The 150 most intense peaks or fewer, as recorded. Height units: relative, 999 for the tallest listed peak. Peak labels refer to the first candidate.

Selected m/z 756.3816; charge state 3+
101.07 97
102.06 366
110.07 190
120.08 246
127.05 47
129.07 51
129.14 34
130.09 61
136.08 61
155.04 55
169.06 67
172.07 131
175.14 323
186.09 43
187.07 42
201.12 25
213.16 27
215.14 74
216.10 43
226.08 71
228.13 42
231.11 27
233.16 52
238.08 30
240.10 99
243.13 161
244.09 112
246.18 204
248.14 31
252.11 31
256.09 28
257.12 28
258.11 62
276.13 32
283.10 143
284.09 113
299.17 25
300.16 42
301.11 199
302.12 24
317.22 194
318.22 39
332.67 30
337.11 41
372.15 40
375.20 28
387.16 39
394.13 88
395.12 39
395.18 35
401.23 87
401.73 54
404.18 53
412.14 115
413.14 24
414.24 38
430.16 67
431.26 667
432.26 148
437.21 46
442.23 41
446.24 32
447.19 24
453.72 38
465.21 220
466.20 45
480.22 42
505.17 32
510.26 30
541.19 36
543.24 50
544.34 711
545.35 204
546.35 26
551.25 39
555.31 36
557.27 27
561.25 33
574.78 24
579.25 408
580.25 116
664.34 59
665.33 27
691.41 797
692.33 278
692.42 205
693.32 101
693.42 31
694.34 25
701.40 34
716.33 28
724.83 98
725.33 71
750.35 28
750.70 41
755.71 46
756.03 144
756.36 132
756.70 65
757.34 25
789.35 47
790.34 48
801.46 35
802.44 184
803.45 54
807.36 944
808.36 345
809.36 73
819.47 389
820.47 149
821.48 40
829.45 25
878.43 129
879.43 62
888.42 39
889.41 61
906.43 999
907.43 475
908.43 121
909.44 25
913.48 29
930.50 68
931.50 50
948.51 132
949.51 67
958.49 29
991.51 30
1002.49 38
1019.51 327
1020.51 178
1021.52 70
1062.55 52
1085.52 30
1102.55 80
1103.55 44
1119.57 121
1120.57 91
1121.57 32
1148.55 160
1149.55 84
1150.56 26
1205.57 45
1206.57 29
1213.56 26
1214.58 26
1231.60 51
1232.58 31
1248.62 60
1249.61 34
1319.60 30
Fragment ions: none made
Proposed peptide: unidentified

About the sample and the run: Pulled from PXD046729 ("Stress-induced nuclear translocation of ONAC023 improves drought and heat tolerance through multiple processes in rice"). Sample origin: Oryza sativa. Sample conditions: strain: Zhonghua 11 (japonica); material: seedlings; extract: anti-FLAG immunoprecipitation, in-gel trypsin digest. Instrument used: LTQ Orbitrap Velos. The fragment scans are low resolution (about ±0.5 m/z).